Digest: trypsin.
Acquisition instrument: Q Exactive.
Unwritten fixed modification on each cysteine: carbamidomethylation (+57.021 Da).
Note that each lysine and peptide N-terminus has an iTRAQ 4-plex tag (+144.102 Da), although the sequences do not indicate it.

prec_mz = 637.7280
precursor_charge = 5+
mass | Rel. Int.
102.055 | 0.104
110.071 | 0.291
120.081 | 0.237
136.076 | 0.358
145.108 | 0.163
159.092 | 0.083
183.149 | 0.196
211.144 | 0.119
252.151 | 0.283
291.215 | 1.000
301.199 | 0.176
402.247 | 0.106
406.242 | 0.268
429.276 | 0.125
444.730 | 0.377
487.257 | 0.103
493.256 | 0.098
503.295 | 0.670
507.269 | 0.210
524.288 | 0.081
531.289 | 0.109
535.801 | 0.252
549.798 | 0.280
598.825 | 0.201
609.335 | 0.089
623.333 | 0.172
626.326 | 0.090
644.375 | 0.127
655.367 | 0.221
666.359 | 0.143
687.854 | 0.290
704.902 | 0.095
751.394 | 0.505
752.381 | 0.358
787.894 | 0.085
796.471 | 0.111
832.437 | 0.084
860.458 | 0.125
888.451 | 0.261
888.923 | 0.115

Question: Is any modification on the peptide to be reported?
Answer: None.

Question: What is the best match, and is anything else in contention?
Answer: FSQMLHPIFEEASDVIKEEYPDK [99%]

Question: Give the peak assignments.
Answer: imm(E) 102.055, imm(H) 110.071, imm(F) 120.081, imm(Y) 136.076, cleaved tag 145.108, internal-PI-28 183.149, internal-PI 211.144, y3^2 252.151, y1 291.215, internal-KE 402.247, y2 406.242, b6^2 444.730, internal-PIFE 487.257, b7^2 493.256, y3 503.295, b3 507.269, internal-KEE 531.289, b8^2 549.798, y7^2 598.825, b9^2 623.333, internal-IKEE 644.375, y8^2 655.367, y4 666.359, b10^2 687.854, y9^2 704.902, b5 751.394, b11^2 752.381, b12^2 787.894, y12-18^2 832.437, a6 860.458, b6 888.451, b14^2 888.923

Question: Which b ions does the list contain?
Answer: b3, b5, b6, b7, b8, b9, b10, b11, b12 and b14.

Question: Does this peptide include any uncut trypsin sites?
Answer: Total missed: 1 (after K17).

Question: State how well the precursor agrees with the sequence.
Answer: Calc. m/z 637.7306, error -4.0 ppm.

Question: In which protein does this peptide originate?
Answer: Endoplasmic reticulum resident protein 44 (Erp44, Q9D1Q6), residues 60 to 82.